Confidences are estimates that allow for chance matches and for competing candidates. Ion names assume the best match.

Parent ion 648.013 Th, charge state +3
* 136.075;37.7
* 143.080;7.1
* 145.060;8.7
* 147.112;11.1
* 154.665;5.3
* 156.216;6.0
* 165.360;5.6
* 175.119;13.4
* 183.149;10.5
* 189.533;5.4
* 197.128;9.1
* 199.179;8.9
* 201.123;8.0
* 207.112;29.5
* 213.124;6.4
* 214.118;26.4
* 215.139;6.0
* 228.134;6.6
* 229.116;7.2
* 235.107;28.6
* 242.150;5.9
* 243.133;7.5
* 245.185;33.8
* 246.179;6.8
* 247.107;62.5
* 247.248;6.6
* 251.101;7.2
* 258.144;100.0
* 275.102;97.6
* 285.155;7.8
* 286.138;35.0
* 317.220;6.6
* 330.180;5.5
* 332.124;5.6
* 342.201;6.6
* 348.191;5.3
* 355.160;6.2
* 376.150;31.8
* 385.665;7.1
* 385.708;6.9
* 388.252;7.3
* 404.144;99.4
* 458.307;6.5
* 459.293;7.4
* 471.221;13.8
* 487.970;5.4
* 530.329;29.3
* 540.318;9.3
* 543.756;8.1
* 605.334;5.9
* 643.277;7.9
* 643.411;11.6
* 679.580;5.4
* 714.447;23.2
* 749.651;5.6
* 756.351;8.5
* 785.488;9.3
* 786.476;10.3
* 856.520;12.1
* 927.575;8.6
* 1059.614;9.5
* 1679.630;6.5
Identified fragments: 258.14 a2; 286.14 b2; 530.33 y6; 214.12 internal-AAA; 714.45 y8; 856.52 y10; 643.41 y7; 147.11 y1; 785.49 y9; 145.06 a1; 927.58 y11; 756.35 b7; 643.28 b6; 285.16 internal-GNL; 459.29 y5; 388.25 y4; 246.18 y2; 317.22 y3; 242.15 internal-AAV
Top candidate: [+57.0215]-DIGEGNLSTAAAAALAAAAVK, low, 45%; alternatively DIGE[+57.0215]GNLSTAAAAALAAAAVK, very low, 5%; alternatively another sequence or form, low, 50%
Precursor neutral mass: 1941.017 Da

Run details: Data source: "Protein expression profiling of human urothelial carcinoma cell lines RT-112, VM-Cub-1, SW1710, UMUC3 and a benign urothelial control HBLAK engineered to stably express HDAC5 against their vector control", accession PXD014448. Species: Homo sapiens. Recorded for this sample: strain: RT-112; material: cultured cells; genotype: HDAC5 overexpression (lentiviral); health: urothelial carcinoma; medium: DMEM GlutaMAX with 10% fetal calf serum. The protein sample was treated with trypsin for digestion. Note that the data were acquired on Q Exactive with HCD fragmentation.